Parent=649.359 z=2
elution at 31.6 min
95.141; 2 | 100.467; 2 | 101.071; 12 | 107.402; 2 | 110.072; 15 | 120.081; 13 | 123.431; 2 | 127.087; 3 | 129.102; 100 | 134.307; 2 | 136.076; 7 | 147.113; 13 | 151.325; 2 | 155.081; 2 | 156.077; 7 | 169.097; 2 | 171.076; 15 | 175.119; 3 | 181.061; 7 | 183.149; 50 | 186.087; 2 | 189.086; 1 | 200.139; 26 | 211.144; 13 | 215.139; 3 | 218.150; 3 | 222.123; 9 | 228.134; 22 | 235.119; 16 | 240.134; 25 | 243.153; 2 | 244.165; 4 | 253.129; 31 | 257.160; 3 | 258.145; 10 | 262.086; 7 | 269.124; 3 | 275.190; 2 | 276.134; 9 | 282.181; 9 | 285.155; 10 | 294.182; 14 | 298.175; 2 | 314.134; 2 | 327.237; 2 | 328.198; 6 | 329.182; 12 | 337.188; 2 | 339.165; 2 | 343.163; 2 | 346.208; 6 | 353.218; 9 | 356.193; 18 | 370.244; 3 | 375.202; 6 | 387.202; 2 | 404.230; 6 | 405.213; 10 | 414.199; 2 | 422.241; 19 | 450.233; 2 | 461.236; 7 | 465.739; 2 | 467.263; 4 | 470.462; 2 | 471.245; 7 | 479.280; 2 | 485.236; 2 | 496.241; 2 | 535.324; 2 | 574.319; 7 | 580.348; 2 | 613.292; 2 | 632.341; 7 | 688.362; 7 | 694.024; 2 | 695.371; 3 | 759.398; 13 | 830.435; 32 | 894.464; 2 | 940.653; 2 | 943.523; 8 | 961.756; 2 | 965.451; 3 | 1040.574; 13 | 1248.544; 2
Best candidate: EKPIAANLDQAK
How sure: very high
Formula: C56H96N16O19; Calculated monoisotopic mass: 1296.7038 Da; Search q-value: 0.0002; Source protein: Uncharacterized protein YMR315W (YMR315W, Q04869); Protein positions: 99-110; Measured neutral mass: 1296.703 Da; Order not shown by the fragments: E1-K2
Peak annotations: immonium Q at 101.071, y_1-H2O at 129.102, y_1 at 147.113, y_2-H2O at 200.139, y_2 at 218.150, b_2-H2O at 240.134, b_2 at 258.145, int. PIA at 282.181, y_3-H2O at 328.198, y_3-NH3 at 329.182, b_3-H2O at 337.188, int. NLD at 343.163, y_3 at 346.208, int. PIAA at 353.218, int. ANLD at 414.199, y_4 at 461.236, int. PIAAN at 467.263, y_5 at 574.319, int. PIAANL at 580.348, y_6 at 688.362, y_7 at 759.398, y_8 at 830.435, y_9 at 943.523, y_10 at 1040.574

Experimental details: Taxonomy: Saccharomyces cerevisiae. Sample conditions: medium: YPD. Peptides were produced with trypsin as the protease. Instrument: Q Exactive HF.